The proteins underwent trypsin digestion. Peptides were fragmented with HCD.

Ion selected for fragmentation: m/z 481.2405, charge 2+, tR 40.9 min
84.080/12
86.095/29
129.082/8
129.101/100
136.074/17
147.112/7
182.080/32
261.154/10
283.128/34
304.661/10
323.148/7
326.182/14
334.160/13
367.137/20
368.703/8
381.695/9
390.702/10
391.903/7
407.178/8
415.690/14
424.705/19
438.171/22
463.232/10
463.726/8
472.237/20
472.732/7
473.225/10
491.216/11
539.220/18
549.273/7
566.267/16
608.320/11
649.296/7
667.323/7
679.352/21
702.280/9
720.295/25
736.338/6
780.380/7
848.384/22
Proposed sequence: LKDNHATY
Conf.: very high
Modifications: none
Molecular formula: C42H64N12O14
Theoretical neutral mass: 960.4665 Da
Precursor error: -0.0 ppm
Backbone bonds with an ion: 6 of 7
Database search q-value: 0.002
Neutral mass: 960.466 Da
Peak annotations:
84.080/12 immonium K-NH3
86.095/29 immonium L/I
129.082/8 none
129.101/100 none
136.074/17 immonium Y
147.112/7 none
182.080/32 y1
261.154/10 none
283.128/34 y2
304.661/10 b5 2+
323.148/7 int(NHA)
326.182/14 none
334.160/13 none
367.137/20 int(DNH)
368.703/8 none
381.695/9 b7-H2O 2+
390.702/10 b7 2+
391.903/7 none
407.178/8 none
415.690/14 y7-H2O 2+
424.705/19 y7 2+
438.171/22 int(DNHA)
463.232/10 none
463.726/8 none
472.237/20 parent-H2O 2+
472.732/7 parent-NH3 2+
473.225/10 none
491.216/11 y4
539.220/18 none
549.273/7 none
566.267/16 none
608.320/11 b5
649.296/7 none
667.323/7 none
679.352/21 b6
702.280/9 y6-H2O
720.295/25 y6
736.338/6 none
780.380/7 none
848.384/22 y7